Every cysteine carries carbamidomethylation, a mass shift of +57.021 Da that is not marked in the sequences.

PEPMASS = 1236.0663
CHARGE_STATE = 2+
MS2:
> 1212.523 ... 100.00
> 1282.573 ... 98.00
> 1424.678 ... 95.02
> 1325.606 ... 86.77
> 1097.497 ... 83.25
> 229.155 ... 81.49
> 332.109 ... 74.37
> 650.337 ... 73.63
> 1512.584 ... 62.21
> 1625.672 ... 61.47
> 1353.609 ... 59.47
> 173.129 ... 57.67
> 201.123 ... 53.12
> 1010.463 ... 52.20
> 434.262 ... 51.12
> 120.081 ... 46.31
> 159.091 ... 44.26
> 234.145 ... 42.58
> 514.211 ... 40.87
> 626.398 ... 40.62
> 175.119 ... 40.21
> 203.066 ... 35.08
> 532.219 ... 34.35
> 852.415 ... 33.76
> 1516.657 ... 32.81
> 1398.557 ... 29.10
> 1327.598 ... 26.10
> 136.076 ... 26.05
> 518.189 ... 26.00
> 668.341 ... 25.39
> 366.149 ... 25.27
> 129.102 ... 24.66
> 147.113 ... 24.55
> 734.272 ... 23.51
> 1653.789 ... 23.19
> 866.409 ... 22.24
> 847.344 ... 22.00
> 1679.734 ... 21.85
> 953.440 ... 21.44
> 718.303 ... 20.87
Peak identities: 147.113 y_1 | 234.145 y_2 | 434.262 y_4 | 650.337 y_6 | 866.409 y_8 | 953.440 y_9 | 1010.463 y_10 | 1097.497 y_11 | 1212.523 y_12 | 1325.606 y_13 | 1424.678 y_14 | 201.123 b_2 | 532.219 b_5 | 718.303 b_6 | 129.102 y_1-H2O | 514.211 b_5-H2O | 173.129 a_2 | 203.066 int(SD) | 332.109 int(SDE) | 518.189 int(SDEW) | 159.091 imm. W
What it could be:
1. SISDEWTDIVIDSGSTDSESLSK (confidence 99%)
Mods: none
Chemical formula: C103H163N25O45
Theoretical neutral mass: 2470.1235 Da
Matched intensity: 58%
Bonds covered: 14 of 22
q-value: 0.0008

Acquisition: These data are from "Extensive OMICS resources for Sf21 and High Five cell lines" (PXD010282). Species in the dataset: Spodoptera frugiperda and Trichoplusia ni. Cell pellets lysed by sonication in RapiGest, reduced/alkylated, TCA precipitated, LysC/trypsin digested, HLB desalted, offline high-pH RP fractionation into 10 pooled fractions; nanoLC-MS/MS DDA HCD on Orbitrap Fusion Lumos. Experimental condition: strain: Sf21; material: cells; extract: tryptic peptides, high pH reversed-phase prefractionated; method: MaxQuant Andromeda peak list, HCD FTMS. Protease for the digest: trypsin. Fragment peaks have been charge-reduced to 1+ wherever their charge could be determined.